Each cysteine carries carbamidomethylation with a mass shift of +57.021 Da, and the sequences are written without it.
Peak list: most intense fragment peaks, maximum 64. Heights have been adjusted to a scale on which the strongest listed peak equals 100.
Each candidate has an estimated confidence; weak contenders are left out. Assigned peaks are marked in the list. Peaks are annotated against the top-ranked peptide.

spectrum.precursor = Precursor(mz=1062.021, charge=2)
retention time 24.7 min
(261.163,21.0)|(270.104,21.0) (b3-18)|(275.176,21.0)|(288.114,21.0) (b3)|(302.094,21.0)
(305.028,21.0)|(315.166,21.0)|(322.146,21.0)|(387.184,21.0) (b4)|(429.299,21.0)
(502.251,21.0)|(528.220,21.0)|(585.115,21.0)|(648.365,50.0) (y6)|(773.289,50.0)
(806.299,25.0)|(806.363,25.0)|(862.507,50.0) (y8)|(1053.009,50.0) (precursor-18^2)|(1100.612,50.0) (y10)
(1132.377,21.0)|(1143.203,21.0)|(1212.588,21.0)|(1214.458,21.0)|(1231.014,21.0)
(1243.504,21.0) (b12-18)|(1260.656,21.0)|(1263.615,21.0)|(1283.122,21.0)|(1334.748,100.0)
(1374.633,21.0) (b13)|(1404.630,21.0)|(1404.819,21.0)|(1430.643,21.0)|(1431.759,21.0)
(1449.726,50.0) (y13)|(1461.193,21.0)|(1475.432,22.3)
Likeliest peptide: ATDVSAEDAYTHLTTPVFGK, probability 0.90
Elemental formula: C94H143N23O33
Calculated monoisotopic mass: 2122.0219 Da
Share of listed intensity explained: 33%
Bond coverage: 7 of 19
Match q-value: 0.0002
Stretches of unproven order: A1-D3, S5-E7, D8-Y10, T11-H12, T15-K20

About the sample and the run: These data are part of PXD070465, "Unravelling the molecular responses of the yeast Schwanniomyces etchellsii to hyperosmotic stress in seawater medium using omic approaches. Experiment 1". Sample details: organism: Schwanniomyces etchellsii; strain: CECT 11406; material: yeast cells. The proteins were cleaved with trypsin. Instrument | TripleTOF 6600+.